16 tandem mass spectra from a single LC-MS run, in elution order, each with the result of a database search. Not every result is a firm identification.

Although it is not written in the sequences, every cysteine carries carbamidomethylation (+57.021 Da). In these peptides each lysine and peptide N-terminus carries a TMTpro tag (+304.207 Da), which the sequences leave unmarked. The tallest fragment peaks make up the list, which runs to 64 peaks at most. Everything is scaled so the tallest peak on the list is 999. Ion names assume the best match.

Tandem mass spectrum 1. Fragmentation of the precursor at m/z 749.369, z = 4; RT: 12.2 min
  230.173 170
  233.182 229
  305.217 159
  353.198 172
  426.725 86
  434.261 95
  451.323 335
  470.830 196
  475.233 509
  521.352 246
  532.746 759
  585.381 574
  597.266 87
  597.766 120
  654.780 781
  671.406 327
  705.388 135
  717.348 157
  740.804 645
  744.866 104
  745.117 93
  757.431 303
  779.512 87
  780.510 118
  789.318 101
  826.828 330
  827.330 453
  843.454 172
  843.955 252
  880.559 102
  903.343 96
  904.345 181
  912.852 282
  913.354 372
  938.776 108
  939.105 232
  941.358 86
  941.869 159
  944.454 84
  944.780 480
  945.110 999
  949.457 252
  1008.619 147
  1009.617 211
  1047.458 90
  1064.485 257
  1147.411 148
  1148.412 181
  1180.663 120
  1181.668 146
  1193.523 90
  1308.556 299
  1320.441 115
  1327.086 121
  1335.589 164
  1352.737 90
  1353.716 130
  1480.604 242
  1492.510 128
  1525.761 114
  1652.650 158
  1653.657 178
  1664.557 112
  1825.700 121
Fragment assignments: y1 +K 451.323 | y3^2 +GK 470.830 | y4^2 +T 521.352 | y6^2 +GA 585.381 | y8^2 +GD 671.406 | y10^2 +GD 757.431 | y12^2 +GD 843.454 | b1 +E 434.261 | b3 +RD 705.388 | b3^2 353.198 | b5 +ED 949.457 | b5^2 475.233 | b6 +D 1064.485 | b6^2 532.746 | b7 +E 1193.523 | b7^2 597.266 | b8 +D 1308.556 | b8^2 654.780 | b10 +GD 1480.604 | b10^2 740.804 | b12 +GD 1652.650 | b12^2 826.828 | b14^2 +GD 912.852 | b15^2 +G 941.358 | b6-17 1047.458 | b14-17^2 904.345 | prec-17^4 744.866 | tag ion 305.217 | b7^2+i 597.766 | prec-17^4+i 745.117 | b12^2+i 827.330 | y12^2+i 843.955 | b14^2+i 913.354 | b12+i 1653.657
Top hit: ERDEDDEDGDGDGDGATGKK with an M+1 precursor
P(correct): 99%
Alternative assignments: none found
Chemical formula: C102[13C]21H196N28[15N]6O51

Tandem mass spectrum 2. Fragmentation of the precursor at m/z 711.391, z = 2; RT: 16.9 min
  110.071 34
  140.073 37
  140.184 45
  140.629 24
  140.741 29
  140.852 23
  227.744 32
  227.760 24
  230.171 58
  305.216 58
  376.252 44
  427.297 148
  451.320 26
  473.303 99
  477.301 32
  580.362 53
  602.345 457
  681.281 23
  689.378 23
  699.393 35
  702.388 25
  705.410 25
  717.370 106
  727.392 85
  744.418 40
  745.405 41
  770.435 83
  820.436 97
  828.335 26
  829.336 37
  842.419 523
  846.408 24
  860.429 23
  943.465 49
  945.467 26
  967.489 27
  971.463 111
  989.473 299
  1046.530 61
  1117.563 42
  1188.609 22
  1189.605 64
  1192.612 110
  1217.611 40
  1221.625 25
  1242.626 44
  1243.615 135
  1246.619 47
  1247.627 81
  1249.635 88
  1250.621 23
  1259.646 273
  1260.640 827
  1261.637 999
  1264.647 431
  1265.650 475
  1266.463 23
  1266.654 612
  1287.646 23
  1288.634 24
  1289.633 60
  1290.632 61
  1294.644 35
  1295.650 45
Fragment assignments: y1 +K 451.320 | y2 +E 580.362 | y3 +D(+21.98) 717.370 | y4 +E 846.408 | y6 +TV 1046.530 | b1 +A 376.252 | b2 +T 477.301 | b4 +VE 705.410 | b5 +D(+21.98) 842.419 | b6 +E 971.463 | a6 943.465 | prec-18^2 702.388 | tag ion 305.216
Top hit: ATVEDEK + a sodium ion in place of a proton (+21.982 Da) (site open)
P(correct): 40%
Alternative assignments: anything else, probability 60%

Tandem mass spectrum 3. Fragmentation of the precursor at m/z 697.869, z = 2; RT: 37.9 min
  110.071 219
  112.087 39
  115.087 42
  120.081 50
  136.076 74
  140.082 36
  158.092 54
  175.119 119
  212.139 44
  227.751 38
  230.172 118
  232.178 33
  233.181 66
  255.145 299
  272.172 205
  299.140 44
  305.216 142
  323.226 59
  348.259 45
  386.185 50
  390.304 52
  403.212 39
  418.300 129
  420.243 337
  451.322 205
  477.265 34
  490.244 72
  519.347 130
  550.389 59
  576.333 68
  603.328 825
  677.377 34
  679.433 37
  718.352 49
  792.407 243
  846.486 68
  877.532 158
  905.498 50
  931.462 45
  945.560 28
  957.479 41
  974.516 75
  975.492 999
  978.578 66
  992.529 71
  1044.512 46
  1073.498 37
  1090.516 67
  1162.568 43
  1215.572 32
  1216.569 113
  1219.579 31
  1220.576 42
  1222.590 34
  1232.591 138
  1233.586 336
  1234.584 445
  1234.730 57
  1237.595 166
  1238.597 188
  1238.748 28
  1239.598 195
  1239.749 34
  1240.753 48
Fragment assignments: y1 +R 175.119 | y2 +P 272.172 | y3 +M 403.212 | y4 +S 490.244 | y5 +L 603.328 | y6 +D 718.352 | y9 +GVT 975.492 | b1 +N(+0.98) 420.243 | b2 +G 477.265 | b3 +V 576.333 | b4 +T 677.377 | b5 +D 792.407 | b6 +L 905.498 | b7 +S 992.529 | y1-17 158.092 | y2-17 255.145 | y3-17 386.185 | y9-18 957.479 | b7-18 974.516 | Imm-R-17 112.087 | tag ion 305.216
Top hit: N(+0.98)GVTDLSMPR
P(correct): 99%
Alternative assignments: none found
Chemical formula: C52[13C]7H100N14[15N]2O20S

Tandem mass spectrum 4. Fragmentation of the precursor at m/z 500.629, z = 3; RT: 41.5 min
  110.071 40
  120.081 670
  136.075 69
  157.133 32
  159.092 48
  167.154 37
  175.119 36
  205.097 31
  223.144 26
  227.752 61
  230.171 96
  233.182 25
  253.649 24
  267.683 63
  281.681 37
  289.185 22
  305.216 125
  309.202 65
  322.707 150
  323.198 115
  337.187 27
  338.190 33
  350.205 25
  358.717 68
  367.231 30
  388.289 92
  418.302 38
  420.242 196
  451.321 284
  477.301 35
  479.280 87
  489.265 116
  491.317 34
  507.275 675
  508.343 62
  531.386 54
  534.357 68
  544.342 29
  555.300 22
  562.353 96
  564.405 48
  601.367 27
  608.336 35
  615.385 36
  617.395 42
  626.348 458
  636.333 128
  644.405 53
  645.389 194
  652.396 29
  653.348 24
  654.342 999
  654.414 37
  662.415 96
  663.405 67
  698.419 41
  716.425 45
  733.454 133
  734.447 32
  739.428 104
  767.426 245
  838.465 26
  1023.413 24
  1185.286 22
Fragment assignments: y1 +K 451.321 | y2 +T(-18.01) 534.357 | y2^2 267.683 | y3 +Q 662.415 | y4 +A 733.454 | y4^2 367.231 | b1 +D 420.242 | b2 +S 507.275 | b3 +F 654.342 | b4 +L 767.426 | b5 +A 838.465 | y3-18 644.405 | y3-17 645.389 | y3-18^2 322.707 | y3-17^2 323.198 | y4-17 716.425 | y4-17^2 358.717 | b2-18 489.265 | b3-18 636.333 | a2 479.280 | a3 626.348 | a4 739.428 | Imm-F 120.081 | tag ion 305.216
Top hit: DSFLAQT(-18.01)K
P(correct): 90%
Alternative assignments: none found
Chemical formula: C56[13C]14H112N12[15N]4O19

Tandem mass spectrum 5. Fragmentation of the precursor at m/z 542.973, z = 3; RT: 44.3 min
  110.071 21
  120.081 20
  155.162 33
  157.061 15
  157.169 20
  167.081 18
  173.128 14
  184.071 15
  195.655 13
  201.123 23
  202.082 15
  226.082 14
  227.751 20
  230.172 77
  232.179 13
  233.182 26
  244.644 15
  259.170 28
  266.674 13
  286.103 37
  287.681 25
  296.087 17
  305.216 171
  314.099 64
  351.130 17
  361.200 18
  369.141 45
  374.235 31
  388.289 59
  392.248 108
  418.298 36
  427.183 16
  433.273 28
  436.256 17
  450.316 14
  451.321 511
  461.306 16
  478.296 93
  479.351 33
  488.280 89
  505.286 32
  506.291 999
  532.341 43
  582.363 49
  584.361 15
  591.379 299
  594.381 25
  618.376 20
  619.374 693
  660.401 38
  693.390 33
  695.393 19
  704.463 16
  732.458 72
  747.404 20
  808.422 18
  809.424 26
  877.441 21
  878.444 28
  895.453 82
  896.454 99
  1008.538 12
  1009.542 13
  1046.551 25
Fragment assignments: y1 +K 451.321 | y2 +M 582.363 | y4 +N(-17.03)E 808.422 | y5 +S 895.453 | y6 +L 1008.538 | b1 +S 392.248 | b2 +N 506.291 | b3 +I 619.374 | b4 +L 732.458 | y3-18 693.390 | y5-18 877.441 | b2-18 488.280 | a2 478.296 | a3 591.379 | a4 704.463 | internal LS-28 173.128 | internal LS 201.123 | internal SN(-17.03)E-18 296.087 | internal SN(-17.03)E 314.099 | internal LSN(-17.03)E 427.183 | tag ion 305.216 | y6+i 1009.542
Top hit: SNILSN(-17.03)EMK
P(correct): 75%
Alternative assignments: anything else, probability 25%

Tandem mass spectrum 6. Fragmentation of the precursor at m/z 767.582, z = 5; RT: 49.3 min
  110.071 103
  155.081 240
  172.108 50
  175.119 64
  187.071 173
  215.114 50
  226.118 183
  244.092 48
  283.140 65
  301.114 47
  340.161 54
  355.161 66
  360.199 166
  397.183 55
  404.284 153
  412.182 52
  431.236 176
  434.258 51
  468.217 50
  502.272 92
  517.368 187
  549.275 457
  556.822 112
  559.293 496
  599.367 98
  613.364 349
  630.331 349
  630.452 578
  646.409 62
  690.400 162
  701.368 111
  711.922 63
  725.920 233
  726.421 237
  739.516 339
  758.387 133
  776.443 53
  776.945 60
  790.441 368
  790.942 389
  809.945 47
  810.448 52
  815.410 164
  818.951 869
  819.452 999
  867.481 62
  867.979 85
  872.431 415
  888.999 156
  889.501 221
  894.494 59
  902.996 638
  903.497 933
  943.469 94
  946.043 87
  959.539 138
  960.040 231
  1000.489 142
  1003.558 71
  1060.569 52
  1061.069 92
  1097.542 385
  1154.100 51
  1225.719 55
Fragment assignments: y1 +R 175.119 | y4 +GAG 360.199 | y5 +A 431.236 | y6 +A 502.272 | y7 +G 559.293 | y8 +A 630.331 | y9 +A 701.368 | y10 +G 758.387 | y11 +G 815.410 | y12 +G 872.431 | y13 +A 943.469 | y14 +G 1000.489 | y15 +P 1097.542 | y15^2 549.275 | b1 +E 434.258 | b7^2 556.822 | b8 +L 1225.719 | b8^2 613.364 | b10^2 +PG 690.400 | b11^2 +A 725.920 | b12^2 +E 790.441 | b13^2 +G 818.951 | b14^2 +P 867.481 | b15^2 +A 902.996 | b16^2 +I 959.539 | b18^2 +SD 1060.569 | y2-17 215.114 | b13-18^2 809.945 | internal PG 155.081 | internal EG 187.071 | internal PGA 226.118 | internal EGG 244.092 | internal PGAG 283.140 | internal EGGG 301.114 | internal PGAGG 340.161 | internal PGAE 355.161 | internal PGAGGG 397.183 | internal PGAEG 412.182 | b11^2+i 726.421 | b12^2+i 790.942 | b13-18^2+i 810.448 | b13^2+i 819.452 | b14^2+i 867.979 | b15^2+i 903.497 | b16^2+i 960.040 | b18^2+i 1061.069
Top hit: ESPRPLQLPGAEGPAISDGEEGGGEPGAGGGAAGAAGAGR with an M+2 precursor
P(correct): 99%
Alternative assignments: none found
Chemical formula: C153[13C]7H256N48[15N]2O59

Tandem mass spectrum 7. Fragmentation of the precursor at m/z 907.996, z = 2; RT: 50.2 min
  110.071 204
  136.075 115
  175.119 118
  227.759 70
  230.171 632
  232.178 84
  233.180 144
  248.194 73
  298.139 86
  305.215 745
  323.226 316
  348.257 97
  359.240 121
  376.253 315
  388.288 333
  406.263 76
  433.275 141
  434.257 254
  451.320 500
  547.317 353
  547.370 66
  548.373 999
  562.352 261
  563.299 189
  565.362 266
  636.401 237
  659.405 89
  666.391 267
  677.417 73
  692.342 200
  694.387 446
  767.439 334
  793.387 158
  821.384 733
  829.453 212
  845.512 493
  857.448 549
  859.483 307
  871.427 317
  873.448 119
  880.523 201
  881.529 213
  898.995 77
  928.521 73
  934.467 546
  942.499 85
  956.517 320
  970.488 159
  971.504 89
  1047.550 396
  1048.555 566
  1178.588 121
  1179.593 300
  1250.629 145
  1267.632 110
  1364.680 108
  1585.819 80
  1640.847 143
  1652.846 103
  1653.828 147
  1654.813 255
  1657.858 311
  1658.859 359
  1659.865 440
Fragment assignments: y1 +K 451.320 | y2 +N 565.362 | y3 +A 636.401 | y4 +M 767.439 | y5 +L 880.523 | b1 +E 434.257 | b2 +E 563.299 | b3 +E 692.342 | b4 +E 821.384 | b5 +I 934.467 | b6 +L 1047.550 | b7 +M 1178.588 | a1 406.263 | a4 793.387 | tag ion 305.215 | y5+i 881.529 | b6+i 1048.555 | b7+i 1179.593
Top hit: EEEEILMANK with an M+1 precursor
P(correct): 99%
Alternative assignments: none found
Chemical formula: C66[13C]14H134N14[15N]4O26S

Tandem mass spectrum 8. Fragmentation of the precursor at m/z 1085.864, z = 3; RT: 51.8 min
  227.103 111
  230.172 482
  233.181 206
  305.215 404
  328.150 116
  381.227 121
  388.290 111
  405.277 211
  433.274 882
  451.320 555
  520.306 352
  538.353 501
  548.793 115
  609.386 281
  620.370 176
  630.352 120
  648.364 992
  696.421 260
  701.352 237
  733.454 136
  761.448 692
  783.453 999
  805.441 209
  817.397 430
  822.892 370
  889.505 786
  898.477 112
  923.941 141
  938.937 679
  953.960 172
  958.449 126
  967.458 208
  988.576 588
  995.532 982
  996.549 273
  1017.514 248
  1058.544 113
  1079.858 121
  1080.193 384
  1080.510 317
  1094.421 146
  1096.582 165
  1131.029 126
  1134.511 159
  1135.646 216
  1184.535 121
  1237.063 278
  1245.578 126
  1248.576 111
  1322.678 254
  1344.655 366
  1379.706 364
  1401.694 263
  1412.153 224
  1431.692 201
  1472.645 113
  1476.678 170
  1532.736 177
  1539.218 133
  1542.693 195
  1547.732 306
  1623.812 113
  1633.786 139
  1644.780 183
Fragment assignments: y1 +K 451.320 | y2 +S 538.353 | y3 +A 609.386 | y4 +S 696.421 | y5 +S 783.453 | y6 +D 898.477 | y7 +P 995.532 | y8 +T 1096.582 | y8^2 548.793 | y10 +PE(+21.98) 1344.655 | y11 +S 1431.692 | y12 +T 1532.736 | y13 +T 1633.786 | y13^2 817.397 | y16^2 +GAD 938.937 | y19^2 +FED 1134.511 | y24^2 1412.153 | b1 +Q 433.274 | b2 +S 520.306 | b3 +Q 648.364 | b4 +I 761.448 | b5 +Q 889.505 | b6 +V 988.576 | b7 +F 1135.646 | b9 +ED 1379.706 | b3-18 630.352 | a1 405.277 | a3 620.370 | a4 733.454 | prec-18^3 1079.858 | prec-17^3 1080.193 | tag ion 305.215
Top hit: QSQIQVFEDGADTTSPETPDSSASK and a sodium ion in place of a proton (+21.982 Da), position not fixed by the fragments
P(correct): 90%
Alternative assignments: none found

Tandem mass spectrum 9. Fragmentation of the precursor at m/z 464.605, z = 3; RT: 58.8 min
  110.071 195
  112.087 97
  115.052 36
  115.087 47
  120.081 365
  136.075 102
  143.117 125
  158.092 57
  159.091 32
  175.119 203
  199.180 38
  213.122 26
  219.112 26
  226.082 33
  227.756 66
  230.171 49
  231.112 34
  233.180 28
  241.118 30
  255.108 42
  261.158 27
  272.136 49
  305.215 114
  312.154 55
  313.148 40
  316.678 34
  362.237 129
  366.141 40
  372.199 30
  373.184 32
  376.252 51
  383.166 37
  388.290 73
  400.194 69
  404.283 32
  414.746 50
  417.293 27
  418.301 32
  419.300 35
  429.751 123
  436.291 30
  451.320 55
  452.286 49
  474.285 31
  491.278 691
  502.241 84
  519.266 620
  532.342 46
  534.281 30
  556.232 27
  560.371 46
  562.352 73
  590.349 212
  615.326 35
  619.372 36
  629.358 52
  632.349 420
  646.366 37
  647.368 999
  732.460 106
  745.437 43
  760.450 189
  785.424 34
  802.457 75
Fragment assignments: y1 +R 175.119 | y3 +T(-18.01)N 372.199 | y4 +F 519.266 | y5 +L 632.349 | y5^2 316.678 | y6 +L 745.437 | y7 +G 802.457 | b1 +G 362.237 | b2 +E 491.278 | b3 +V 590.349 | b4 +G 647.368 | b5 +L 760.450 | y1-17 158.092 | y2-17 272.136 | y4-17 502.241 | y5-17 615.326 | y7-17 785.424 | b4-18 629.358 | a3 562.352 | a4 619.372 | a5 732.460 | internal FT(-18.01) 231.112 | internal LF 261.158 | Imm-R-17 112.087 | Imm-F 120.081 | tag ion 305.215
Top hit: GEVGLLFT(-18.01)NR
P(correct): 80%
Alternative assignments: anything else, probability 20%

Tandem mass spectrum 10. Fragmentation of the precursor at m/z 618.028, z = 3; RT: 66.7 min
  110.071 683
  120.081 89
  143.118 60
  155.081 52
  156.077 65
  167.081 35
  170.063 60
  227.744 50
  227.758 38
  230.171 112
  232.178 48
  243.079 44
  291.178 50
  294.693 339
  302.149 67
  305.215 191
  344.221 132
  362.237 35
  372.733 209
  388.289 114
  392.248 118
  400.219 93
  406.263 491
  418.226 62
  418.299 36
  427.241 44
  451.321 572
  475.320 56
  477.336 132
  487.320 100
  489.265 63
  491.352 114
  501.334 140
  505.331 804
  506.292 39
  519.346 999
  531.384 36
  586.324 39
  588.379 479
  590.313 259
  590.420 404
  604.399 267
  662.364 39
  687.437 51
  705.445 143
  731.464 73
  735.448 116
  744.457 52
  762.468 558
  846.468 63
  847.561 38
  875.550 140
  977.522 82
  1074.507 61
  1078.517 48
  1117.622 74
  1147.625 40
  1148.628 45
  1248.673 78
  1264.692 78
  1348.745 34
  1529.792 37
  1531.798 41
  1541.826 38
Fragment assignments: y1 +K 451.321 | y2 +H 588.379 | y2^2 294.693 | y3 +F 735.448 | y5 +E(-18.01)M 977.522 | y5^2 489.265 | y7 +GI 1147.625 | y8 +T 1248.673 | b1 +T 406.263 | b2 +V 505.331 | b3 +V 604.399 | b4 +T 705.445 | b5 +G 762.468 | b6 +I 875.550 | b8 +E(-18.01)M 1117.622 | b9 +F 1264.692 | b2-18 487.320 | b4-18 687.437 | b5-18 744.457 | a2 477.336 | a6 847.561 | internal E(-18.01)M 243.079 | Imm-H 110.071 | Imm-F 120.081 | tag ion 305.215 | y7+i 1148.628
Top hit: TVVTGIE(-18.01)MFHK
P(correct): 85%
Alternative assignments: anything else, probability 15%
Chemical formula: C73[13C]14H140N16[15N]4O21S

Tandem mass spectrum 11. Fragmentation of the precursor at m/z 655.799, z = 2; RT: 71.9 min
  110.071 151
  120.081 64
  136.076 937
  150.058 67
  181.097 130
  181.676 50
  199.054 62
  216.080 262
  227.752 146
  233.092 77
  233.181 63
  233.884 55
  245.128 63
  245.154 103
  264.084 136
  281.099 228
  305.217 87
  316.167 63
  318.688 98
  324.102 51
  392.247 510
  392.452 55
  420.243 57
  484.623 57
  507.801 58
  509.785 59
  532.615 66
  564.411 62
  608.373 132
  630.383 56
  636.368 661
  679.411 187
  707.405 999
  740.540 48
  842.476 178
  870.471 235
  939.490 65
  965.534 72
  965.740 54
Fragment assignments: y1 +M 150.058 | y2 +M 281.099 | b1 +S 392.247 | b3 +PF 636.368 | b4 +A 707.405 | b5 +Y 870.471 | a3 608.373 | a4 679.411 | a5 842.476 | internal PF 245.128 | internal PFA 316.167 | internal YC 324.102 | Imm-F 120.081 | Imm-Y 136.076 | tag ion 305.217
Top hit: SPFAYCMM
P(correct): 99%
Alternative assignments: none found
Chemical formula: C52[13C]7H88N10[15N]2O15S3

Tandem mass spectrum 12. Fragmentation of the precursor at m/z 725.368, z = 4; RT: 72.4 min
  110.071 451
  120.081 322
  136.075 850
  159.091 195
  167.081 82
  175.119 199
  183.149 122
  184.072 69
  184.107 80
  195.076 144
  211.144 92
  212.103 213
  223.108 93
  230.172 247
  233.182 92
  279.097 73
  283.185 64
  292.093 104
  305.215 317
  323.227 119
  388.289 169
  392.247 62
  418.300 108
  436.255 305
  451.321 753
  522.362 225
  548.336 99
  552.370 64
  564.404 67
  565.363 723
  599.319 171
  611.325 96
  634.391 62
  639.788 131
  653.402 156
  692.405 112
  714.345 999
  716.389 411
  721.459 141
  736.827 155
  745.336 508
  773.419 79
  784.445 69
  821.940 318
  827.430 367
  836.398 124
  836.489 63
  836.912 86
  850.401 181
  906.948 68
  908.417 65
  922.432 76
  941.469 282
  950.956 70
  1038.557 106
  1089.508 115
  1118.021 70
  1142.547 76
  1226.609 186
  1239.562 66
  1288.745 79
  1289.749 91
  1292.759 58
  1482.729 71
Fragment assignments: y1 +K 451.321 | y2 +N 565.363 | y2^2 283.185 | y4 +GV 721.459 | y8^2 611.325 | y10^2 +PI 716.389 | y11^2 +N 773.419 | y12^2 +P 821.940 | b1 +M 436.255 | b2 +Y 599.319 | b3 +D 714.345 | b4 +L 827.430 | b5 +N 941.469 | b7 +SN 1142.547 | y2-17 548.336 | b8-17 1239.562 | internal PI-28 183.149 | internal NP-28 184.107 | internal PI 211.144 | internal NP 212.103 | internal YD 279.097 | Imm-Y 136.075 | tag ion 305.215
Top hit: MYDLNSNNPNPIISYDGVNK and a sodium ion in place of a proton (+21.982 Da), position not fixed by the fragments
P(correct): 90%
Alternative assignments: none found

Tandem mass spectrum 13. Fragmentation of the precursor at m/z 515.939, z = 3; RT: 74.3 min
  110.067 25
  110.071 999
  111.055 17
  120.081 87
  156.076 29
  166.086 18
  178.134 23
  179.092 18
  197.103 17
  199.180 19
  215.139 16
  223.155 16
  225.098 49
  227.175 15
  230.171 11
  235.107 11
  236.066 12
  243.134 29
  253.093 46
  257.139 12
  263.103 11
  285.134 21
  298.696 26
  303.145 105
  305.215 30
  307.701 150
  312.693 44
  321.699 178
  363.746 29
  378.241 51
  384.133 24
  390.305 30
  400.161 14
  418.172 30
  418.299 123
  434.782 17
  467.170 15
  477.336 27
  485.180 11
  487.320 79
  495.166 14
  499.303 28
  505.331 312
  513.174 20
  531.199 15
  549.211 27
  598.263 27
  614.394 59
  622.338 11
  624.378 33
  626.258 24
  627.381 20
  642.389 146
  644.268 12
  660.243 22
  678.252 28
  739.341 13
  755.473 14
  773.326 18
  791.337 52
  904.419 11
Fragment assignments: y1 +F 166.086 | y2 +H 303.145 | y3 +D 418.172 | y4 +M 549.211 | y5 +E 678.252 | y6 +L 791.337 | y7 +I 904.419 | b1 +L 418.299 | b2 +S 505.331 | b3 +H 642.389 | b3^2 321.699 | b4 +I 755.473 | b4^2 378.241 | b5^2 +L 434.782 | b6^2 +E 499.303 | b8^2 +MD 622.338 | y2-18 285.134 | y3-18 400.161 | y4-18 531.199 | y5-18 660.243 | y6-18 773.326 | b2-18 487.320 | b3-18 624.378 | b3-18^2 312.693 | a1 390.305 | a2 477.336 | a3 614.394 | internal SH-28 197.103 | internal IL-28 199.180 | internal LE-28 215.139 | internal SH 225.098 | internal IL 227.175 | internal LE 243.134 | internal DH 253.093 | internal MDH 384.133 | internal EMDH 513.174 | Imm-H 110.071 | Imm-F 120.081 | tag ion 305.215
Top hit: LSHILEMDHF
P(correct): 99%
Alternative assignments: none found
Chemical formula: C64[13C]7H109N15[15N]2O19S

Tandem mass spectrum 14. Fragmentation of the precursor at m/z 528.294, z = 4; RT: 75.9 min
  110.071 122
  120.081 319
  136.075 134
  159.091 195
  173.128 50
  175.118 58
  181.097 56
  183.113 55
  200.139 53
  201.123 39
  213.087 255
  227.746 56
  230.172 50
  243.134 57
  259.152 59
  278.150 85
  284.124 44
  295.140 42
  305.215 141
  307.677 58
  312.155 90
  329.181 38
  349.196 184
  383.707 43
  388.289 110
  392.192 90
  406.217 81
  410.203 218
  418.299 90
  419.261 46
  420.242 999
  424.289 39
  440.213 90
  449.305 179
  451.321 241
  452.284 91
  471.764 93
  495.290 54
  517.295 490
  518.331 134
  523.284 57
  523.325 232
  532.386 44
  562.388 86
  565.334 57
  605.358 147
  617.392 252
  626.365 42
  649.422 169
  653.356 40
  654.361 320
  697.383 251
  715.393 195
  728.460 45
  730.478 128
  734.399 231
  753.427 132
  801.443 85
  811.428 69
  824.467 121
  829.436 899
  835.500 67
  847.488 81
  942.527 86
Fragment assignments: y1 +K 451.321 | y3 +D(-18.01)G 605.358 | y4 +E 734.399 | y5 +I 847.488 | b1 +F 452.284 | b2 +A 523.325 | b3 +M 654.361 | b4 +V 753.427 | b5 +A 824.467 | a1 424.289 | a3 626.365 | internal APD 284.124 | internal PDV 312.155 | internal PDVQ 440.213 | Imm-F 120.081 | tag ion 305.215
Top hit: FAMVAPDVQIED(-18.01)GK
P(correct): 85%
Alternative assignments: anything else, probability 15%
Chemical formula: C83[13C]14H154N18[15N]4O27S

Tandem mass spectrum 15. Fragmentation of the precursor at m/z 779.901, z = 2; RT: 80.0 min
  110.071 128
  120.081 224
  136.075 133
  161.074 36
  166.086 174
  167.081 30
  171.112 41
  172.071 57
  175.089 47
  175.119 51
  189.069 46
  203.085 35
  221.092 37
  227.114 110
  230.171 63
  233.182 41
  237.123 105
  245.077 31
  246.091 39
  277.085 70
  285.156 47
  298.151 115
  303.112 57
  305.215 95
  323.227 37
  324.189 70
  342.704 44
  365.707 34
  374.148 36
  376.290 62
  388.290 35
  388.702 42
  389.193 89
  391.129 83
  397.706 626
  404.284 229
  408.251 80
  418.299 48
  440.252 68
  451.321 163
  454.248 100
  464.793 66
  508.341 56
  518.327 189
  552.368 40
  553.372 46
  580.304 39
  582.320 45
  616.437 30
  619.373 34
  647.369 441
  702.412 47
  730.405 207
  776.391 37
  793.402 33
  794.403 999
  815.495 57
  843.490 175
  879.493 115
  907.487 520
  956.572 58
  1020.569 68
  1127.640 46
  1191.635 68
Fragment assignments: y1 +F 166.086 | y2 +A 237.123 | b1 +V 404.284 | b2 +N 518.327 | b3 +E 647.369 | b4 +M(+15.99) 794.403 | b5 +I 907.487 | b6 +I 1020.569 | b9 +GGG 1191.635 | b4-64 730.405 | b4-18 776.391 | b5-64 843.490 | b6-64 956.572 | b9-64 1127.640 | a1 376.290 | a3 619.373 | a5 879.493 | internal GM-28 161.074 | internal IG 171.112 | internal GGG 172.071 | internal MA-28 175.089 | internal GM 189.069 | internal MA 203.085 | internal GGM 246.091 | internal EM(+15.99) 277.085 | internal IGGG 285.156 | internal GGGM 303.112 | internal NEM(+15.99) 391.129 | Imm-F 120.081 | tag ion 305.215
Top hit: VNEM(+15.99)IIGGGMAF
P(correct): 99%
Alternative assignments: none found
Chemical formula: C62[13C]7H112N14[15N]2O20S2

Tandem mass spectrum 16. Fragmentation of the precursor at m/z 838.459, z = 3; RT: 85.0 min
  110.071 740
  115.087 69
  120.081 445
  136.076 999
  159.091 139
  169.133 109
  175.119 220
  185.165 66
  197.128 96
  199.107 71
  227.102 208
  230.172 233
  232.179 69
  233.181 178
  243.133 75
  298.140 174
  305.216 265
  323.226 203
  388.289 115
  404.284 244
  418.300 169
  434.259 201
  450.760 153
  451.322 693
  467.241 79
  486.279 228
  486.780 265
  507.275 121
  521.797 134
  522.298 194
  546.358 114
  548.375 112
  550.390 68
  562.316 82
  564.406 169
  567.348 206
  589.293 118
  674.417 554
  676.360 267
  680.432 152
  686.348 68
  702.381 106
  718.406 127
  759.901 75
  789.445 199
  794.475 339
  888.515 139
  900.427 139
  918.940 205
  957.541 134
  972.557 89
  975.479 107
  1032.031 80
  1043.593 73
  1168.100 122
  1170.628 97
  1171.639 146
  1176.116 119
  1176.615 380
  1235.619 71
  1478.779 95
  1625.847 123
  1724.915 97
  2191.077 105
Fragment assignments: y1 +K 451.322 | y2 +I 564.406 | y10 1478.779 | y11 +F 1625.847 | y12 +V 1724.915 | b1 +E 434.259 | b2 +Q 562.316 | b3 +N 676.360 | b4 +I 789.445 | b5 +V 888.515 | y15-17^2 1032.031 | Imm-F 120.081 | Imm-Y 136.076 | tag ion 305.216
Top hit: EQNIVFNAETYSNLIK with a sodium ion in place of a proton (+21.982 Da); the site is not settled
P(correct): 90%
Alternative assignments: none found

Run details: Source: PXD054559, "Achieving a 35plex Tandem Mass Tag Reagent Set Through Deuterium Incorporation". The biological source of the sample is Homo sapiens. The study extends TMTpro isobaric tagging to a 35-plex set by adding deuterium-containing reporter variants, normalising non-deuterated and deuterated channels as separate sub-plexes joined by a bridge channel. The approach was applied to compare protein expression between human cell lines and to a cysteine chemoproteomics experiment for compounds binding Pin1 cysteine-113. The sample: material: cells. Digestion: trypsin. Note that fragmentation was by HCD.